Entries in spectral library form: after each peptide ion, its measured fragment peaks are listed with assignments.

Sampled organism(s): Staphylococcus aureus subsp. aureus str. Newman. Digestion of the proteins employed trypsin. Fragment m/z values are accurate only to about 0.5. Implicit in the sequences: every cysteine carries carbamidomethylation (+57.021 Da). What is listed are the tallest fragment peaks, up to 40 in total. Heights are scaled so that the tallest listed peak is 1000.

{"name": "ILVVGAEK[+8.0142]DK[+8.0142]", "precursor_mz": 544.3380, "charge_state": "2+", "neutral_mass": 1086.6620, "peak_mz": [199.11, 227.18, 281.16, 312.19, 318.24, 326.15, 388.27, 397.33, 406.31, 416.30, 425.32, 429.71, 431.15, 436.60, 470.87, 484.33, 487.69, 522.05, 526.25, 527.34, 535.04, 535.92, 606.48, 615.56, 616.55, 645.41, 662.39, 663.38, 664.31, 682.47, 701.99, 744.48, 761.51, 762.45, 829.40, 860.54, 861.51, 862.57, 933.63, 974.71], "int": [264, 406, 75, 59, 86, 256, 76, 129, 77, 63, 103, 94, 645, 90, 130, 110, 268, 100, 819, 191, 982, 154, 90, 55, 63, 61, 111, 944, 71, 64, 110, 92, 129, 885, 80, 173, 1000, 55, 105, 54], "label": ["a2", "b2", "", "", "", "b3", "y3-H2O", "a4", "y3", "", "b4", "", "y8++", "", "", "", "", "", "", "", "precursor-H2O++", "", "y5", "", "", "y6-H2O", "", "y6", "", "b7", "", "y7-H2O", "", "y7", "", "", "y8", "y8 13C", "b9", "y9"]}
Certainty: 99%

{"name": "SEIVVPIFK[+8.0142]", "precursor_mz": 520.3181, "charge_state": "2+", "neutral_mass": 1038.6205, "peak_mz": [189.00, 217.09, 302.22, 330.10, 397.35, 398.24, 405.62, 411.54, 412.34, 419.37, 427.05, 429.29, 492.13, 498.51, 502.33, 503.29, 504.48, 508.30, 511.10, 512.22, 568.69, 593.55, 603.64, 610.61, 611.43, 612.60, 649.60, 650.44, 673.01, 685.16, 695.38, 709.49, 710.51, 731.62, 810.51, 811.47, 822.66, 823.58, 837.50, 838.66], "int": [127, 361, 39, 350, 52, 48, 57, 64, 350, 43, 55, 220, 128, 88, 195, 80, 161, 101, 514, 340, 42, 97, 44, 93, 570, 65, 292, 83, 273, 203, 76, 142, 1000, 68, 49, 36, 128, 840, 39, 36], "label": ["a2", "b2", "", "b3", "y3-H2O", "", "", "", "y7++", "", "", "b4", "", "", "", "", "", "", "precursor-H2O++", "", "", "", "", "", "y5", "y5 13C", "", "", "", "", "", "", "y6", "", "", "", "", "y7", "", ""]}
Certainty: 99%

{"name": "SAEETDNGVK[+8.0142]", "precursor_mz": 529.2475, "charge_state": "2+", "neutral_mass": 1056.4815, "peak_mz": [155.11, 159.08, 241.02, 259.03, 286.18, 288.10, 298.01, 311.19, 341.16, 342.15, 357.24, 365.09, 382.14, 400.15, 401.18, 417.17, 425.22, 432.29, 441.04, 442.06, 450.14, 470.34, 498.48, 507.03, 511.28, 512.25, 520.11, 520.85, 540.30, 641.36, 727.42, 752.43, 769.51, 770.43, 881.56, 886.39, 898.64, 899.44, 903.51, 964.66], "int": [31, 66, 60, 50, 32, 103, 40, 46, 35, 43, 58, 43, 57, 76, 76, 108, 86, 287, 377, 97, 414, 148, 87, 86, 788, 238, 1000, 252, 182, 356, 44, 64, 41, 578, 83, 33, 48, 510, 76, 50], "label": ["y1", "b2", "", "", "", "b3", "", "y3", "", "", "", "", "", "b4-NH3", "", "b4", "y4", "", "", "", "y8++", "", "", "", "", "", "precursor-H2O++", "", "y5", "y6", "", "y7-H2O", "", "y7", "", "b9-NH3", "", "y8", "b9", ""]}
Certainty: 99%